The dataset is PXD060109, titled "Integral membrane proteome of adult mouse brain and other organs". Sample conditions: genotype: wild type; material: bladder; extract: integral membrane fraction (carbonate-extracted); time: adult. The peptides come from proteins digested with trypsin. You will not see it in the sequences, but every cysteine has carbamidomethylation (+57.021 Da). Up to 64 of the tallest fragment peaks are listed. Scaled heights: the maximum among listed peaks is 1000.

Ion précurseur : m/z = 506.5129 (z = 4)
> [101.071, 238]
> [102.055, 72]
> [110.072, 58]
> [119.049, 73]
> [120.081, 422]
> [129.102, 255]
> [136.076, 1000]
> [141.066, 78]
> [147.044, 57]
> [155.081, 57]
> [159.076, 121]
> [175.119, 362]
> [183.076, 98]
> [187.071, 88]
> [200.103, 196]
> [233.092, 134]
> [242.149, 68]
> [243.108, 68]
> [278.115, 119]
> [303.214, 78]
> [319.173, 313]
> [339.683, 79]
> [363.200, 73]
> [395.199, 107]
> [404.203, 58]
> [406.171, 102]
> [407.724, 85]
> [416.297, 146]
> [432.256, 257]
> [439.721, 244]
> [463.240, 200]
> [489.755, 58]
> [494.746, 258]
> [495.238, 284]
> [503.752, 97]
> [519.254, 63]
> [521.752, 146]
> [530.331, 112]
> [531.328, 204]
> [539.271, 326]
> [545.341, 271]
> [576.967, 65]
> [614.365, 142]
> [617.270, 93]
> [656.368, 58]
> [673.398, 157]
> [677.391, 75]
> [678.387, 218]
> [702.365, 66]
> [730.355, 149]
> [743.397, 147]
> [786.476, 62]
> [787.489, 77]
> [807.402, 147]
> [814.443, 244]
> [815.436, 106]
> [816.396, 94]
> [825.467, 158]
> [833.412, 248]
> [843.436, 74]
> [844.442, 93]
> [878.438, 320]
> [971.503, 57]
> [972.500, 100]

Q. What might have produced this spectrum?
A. {"YNQLKDAIAQAEM(ox)DLKR": "firm"}

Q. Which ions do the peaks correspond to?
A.
- 101.071: immonium Q
- 102.055: immonium E
- 136.076: immonium Y
- 159.076: internal DA-CO
- 175.119: y1
- 187.071: internal DA
- 200.103: internal AQ
- 242.149: internal QL
- 243.108: internal NQ
- 278.115: b2
- 303.214: y2
- 339.683: y5++
- 395.199: y6-H2O++
- 404.203: y6++
- 406.171: b3
- 407.724: y7-CH4SO++
- 416.297: y3
- 439.721: y7++
- 494.746: y8-H2O++
- 495.238: y8-NH3++
- 503.752: y8++
- 519.254: b4
- 531.328: y4
- 539.271: y9++
- 614.365: y5-CH4SO
- 743.397: y6-CH4SO
- 807.402: y6
- 814.443: y7-CH4SO
- 816.396: b7-NH3
- 833.412: b7
- 878.438: y7
Likely interfering peptide: ERPM(ox)SLLQLLGSR (3+, m/z 505.95): y3 319.173, y4 432.256, y5 545.341, b5 617.270, y6 673.398, b6 730.355, y7 786.476, b7 843.436